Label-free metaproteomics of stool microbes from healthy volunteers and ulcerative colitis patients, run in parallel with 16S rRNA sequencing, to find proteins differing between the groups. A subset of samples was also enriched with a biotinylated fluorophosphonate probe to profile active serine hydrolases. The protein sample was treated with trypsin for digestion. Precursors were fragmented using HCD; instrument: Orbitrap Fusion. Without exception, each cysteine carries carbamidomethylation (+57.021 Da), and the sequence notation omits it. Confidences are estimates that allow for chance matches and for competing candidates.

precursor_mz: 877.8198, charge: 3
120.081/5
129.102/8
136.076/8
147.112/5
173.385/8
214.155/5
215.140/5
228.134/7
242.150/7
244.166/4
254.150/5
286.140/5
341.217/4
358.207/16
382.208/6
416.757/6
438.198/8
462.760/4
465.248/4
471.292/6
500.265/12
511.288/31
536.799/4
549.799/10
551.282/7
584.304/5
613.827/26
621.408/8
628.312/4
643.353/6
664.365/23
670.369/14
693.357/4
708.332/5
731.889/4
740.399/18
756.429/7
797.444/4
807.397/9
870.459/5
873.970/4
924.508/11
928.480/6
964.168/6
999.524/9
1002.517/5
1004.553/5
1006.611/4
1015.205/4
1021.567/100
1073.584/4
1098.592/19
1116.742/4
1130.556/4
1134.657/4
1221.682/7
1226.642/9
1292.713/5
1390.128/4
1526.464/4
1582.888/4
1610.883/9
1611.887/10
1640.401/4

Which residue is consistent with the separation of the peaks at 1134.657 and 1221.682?
The two peaks differ by 87.025; this matches serine (S), residue mass 87.032.

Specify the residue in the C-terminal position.
Lysine (K).

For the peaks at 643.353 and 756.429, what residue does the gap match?
Difference 113.076, in line with leucine or isoleucine (L/I) (residue mass 113.084).

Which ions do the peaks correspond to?
147.112 = y(1) +K, 358.207 = y(3) +PN, 471.292 = y(4) +L, 924.508 = y(9), 462.760 = y(9)++, 1021.567 = y(10) +P, 511.288 = y(10)++, 1134.657 = y(11) +L, 1221.682 = y(12) +S, 1292.713 = y(13) +A, 643.353 = b(6), 756.429 = b(7) +L, 928.480 = b(9) +GD, 999.524 = b(10) +A, 500.265 = b(10)++, 1098.592 = b(11) +V, 549.799 = b(11)++, 1226.642 = b(12) +Q, 613.827 = b(12)++, 670.369 = b(13)++ +L, 1610.883 = b(16) +ASL, 129.102 = y(1)-H2O, 1004.553 = y(10)-NH3, 740.399 = b(15)-H2O++, 1582.888 = a(16), 214.155 = int(QL-CO), 228.134 = int(VQ), 242.150 = int(QL), 286.140 = int(LGD), 341.217 = int(VQL), 438.198 = int(PPAGD), 551.282 = int(PPAGDI), 1611.887 = b(16) M+1

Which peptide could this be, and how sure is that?
  LSRSAQLGDAVQLASLPPAGDILPNK, probability 99%

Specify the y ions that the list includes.
y1, y3, y4, y9, y10, y11, y12 and y13.

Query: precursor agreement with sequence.
The error is -0.6 ppm, given a calculated m/z of 877.8203.

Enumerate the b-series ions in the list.
b6, b7, b9, b10, b11, b12, b13 and b16.